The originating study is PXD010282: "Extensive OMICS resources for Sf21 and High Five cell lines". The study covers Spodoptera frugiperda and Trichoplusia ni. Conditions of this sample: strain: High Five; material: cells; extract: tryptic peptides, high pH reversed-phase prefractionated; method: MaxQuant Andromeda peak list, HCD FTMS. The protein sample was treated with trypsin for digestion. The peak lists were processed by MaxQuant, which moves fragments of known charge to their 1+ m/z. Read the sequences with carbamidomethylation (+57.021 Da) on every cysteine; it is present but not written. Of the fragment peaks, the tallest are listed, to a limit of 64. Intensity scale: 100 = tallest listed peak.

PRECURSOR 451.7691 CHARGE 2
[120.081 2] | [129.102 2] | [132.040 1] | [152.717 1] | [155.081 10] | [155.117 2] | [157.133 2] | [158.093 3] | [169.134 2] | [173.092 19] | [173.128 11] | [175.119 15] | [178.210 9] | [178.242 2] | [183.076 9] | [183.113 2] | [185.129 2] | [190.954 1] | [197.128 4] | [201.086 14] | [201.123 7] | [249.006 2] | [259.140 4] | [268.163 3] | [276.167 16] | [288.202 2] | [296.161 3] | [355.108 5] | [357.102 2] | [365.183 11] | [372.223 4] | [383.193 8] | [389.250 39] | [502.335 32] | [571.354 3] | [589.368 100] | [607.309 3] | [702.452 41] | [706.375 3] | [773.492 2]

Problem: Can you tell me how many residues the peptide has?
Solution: It has 8 residues.

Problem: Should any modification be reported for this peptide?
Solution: None.

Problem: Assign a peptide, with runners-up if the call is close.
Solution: EALSLLTR [99%]

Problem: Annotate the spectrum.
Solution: int(AL-CO) (157.133); y1-NH3 (158.093); a2 (173.092); int(LS-CO) (173.128); y1 (175.119); b2-H2O (183.076); int(LS-H2O) (183.113); int(AL) (185.129); b2 (201.086); int(LS) (201.123); y2-NH3 (259.140); y2 (276.167); b3-H2O (296.161); y3-NH3 (372.223); b4-H2O (383.193); y3 (389.250); y4 (502.335); y5-H2O (571.354); y5 (589.368); y6 (702.452); y7 (773.492)

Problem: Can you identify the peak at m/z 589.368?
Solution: The peak at m/z 589.368 belongs to y5, i.e. the last 5 residues (SLLTR), charge 1+.